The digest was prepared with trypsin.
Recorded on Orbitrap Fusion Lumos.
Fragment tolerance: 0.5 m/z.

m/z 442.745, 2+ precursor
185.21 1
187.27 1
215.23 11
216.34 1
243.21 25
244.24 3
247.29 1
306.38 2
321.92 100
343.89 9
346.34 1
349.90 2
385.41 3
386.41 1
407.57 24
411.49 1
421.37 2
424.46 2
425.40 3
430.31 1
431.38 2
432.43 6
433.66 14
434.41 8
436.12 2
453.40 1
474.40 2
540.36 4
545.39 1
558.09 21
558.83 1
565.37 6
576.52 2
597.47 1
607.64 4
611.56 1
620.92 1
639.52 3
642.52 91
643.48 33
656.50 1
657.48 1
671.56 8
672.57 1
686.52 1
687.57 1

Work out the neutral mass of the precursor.
883.475 Da, i.e. (m/z − 1.00728) × 2.

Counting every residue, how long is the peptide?
Its length is 8 residues.

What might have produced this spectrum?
{"LEPLGEAR": "very high"}

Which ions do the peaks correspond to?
[(215.23, "a2"), (243.21, "b2"), (321.92, "y6++"), (425.40, "a4"), (432.43, "y4"), (433.66, "precursor-H2O++"), (639.52, "b6"), (642.52, "y6"), (643.48, "y6 isotope")]

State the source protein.
Uncharacterized protein (SELMODRAFT_168461, D8R530), residues 217 to 224; it is shared, with other genes numbering 1.